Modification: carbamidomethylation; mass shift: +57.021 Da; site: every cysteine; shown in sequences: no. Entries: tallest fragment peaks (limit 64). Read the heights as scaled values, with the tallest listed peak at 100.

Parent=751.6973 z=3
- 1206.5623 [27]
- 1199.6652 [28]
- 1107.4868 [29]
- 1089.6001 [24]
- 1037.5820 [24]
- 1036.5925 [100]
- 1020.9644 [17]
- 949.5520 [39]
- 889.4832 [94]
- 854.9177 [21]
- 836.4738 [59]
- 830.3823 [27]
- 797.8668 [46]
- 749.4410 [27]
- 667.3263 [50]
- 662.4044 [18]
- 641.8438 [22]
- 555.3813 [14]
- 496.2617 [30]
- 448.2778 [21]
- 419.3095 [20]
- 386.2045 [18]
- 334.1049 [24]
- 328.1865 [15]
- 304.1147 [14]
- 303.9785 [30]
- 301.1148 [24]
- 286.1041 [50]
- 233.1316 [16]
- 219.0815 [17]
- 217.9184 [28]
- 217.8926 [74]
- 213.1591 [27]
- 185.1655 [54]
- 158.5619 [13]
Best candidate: VLDAM(ox)LPYQVNYYGNPHSR, probability 0.90
Elemental formula: C101H149N27O30S
Bonds covered: 8 of 18
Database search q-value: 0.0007
Annotation:
- 1206.5623 [27] "y10"
- 1199.6652 [28] "?"
- 1107.4868 [29] "y9"
- 1089.6001 [24] "?"
- 1037.5820 [24] "?"
- 1036.5925 [100] "?"
- 1020.9644 [17] "y17++"
- 949.5520 [39] "?"
- 889.4832 [94] "?"
- 854.9177 [21] "?"
- 836.4738 [59] "?"
- 830.3823 [27] "y7"
- 797.8668 [46] "y13++"
- 749.4410 [27] "?"
- 667.3263 [50] "y6"
- 662.4044 [18] "?"
- 641.8438 [22] "?"
- 555.3813 [14] "?"
- 496.2617 [30] "y4"
- 448.2778 [21] "?"
- 419.3095 [20] "?"
- 386.2045 [18] "?"
- 334.1049 [24] "DAM(ox) internal"
- 328.1865 [15] "b3"
- 304.1147 [14] "?"
- 303.9785 [30] "?"
- 301.1148 [24] "?"
- 286.1041 [50] "?"
- 233.1316 [16] "?"
- 219.0815 [17] "?"
- 217.9184 [28] "?"
- 217.8926 [74] "?"
- 213.1591 [27] "b2"
- 185.1655 [54] "a2"
- 158.5619 [13] "?"

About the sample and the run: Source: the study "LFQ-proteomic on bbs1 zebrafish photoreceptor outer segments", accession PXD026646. Sample: Danio rerio. Outer segments isolated from dissected retinae, sucrose gradient enrichment, iST kit digestion (trypsin), iRT spike-in; nanoLC C18 (M-Class) on Q Exactive HF-X, DDA top20 HCD, label-free quantification. Sample conditions: material: photoreceptor outer segments (retina); genotype: wild type sibling; time: adult, 5 months; extract: sucrose gradient enriched outer segments. Digest: trypsin. Fragmentation technique: HCD.